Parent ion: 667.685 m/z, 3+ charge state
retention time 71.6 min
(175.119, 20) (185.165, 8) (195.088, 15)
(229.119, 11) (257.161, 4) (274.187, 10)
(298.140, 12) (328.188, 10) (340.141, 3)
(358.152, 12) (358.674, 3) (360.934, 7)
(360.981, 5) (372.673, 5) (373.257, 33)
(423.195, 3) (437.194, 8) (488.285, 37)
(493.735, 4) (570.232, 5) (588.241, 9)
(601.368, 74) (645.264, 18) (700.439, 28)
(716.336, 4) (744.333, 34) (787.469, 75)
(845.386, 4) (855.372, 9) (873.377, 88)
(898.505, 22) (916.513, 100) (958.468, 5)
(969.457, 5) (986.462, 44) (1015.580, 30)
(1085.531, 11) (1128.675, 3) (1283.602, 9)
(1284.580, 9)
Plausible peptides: {"GHYTEGVELVESVLDVVR": "99%"}
Theoretical neutral mass: 2000.0215 Da | Matched intensity: 93% | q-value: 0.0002 | Protein: Tubulin beta chain (tubB, P32256) | Taxon: Dictyostelium discoideum | Precursor neutral mass: 2000.033 Da | Residues whose order the peaks leave open: G1-H2, T4-E5
Marked peaks: 175.119: y1; 274.187: y2; 373.257: y3; 488.285: y4; 601.368: y5; 700.439: y6; 787.469: y7; 916.513: y8; 1015.580: y9; 1128.675: y10; 195.088: b2; 358.152: b3; 588.241: b5; 645.264: b6; 744.333: b7; 372.673: b7^2; 873.377: b8; 437.194: b8^2; 986.462: b9; 493.735: b9^2; 1085.531: b10; 257.161: y2-17; 898.505: y8-18; 340.141: b3-18; 570.232: b5-18; 855.372: b8-18; 1283.602: b12-18; 716.336: a7; 845.386: a8; 958.468: a9; 229.119: int VE; 328.188: int VLD

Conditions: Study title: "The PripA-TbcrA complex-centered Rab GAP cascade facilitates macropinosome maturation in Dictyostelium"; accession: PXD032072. This sample is of Dictyostelium discoideum origin. Proteins were digested with trypsin. Instrument: Q Exactive; fragmentation: HCD.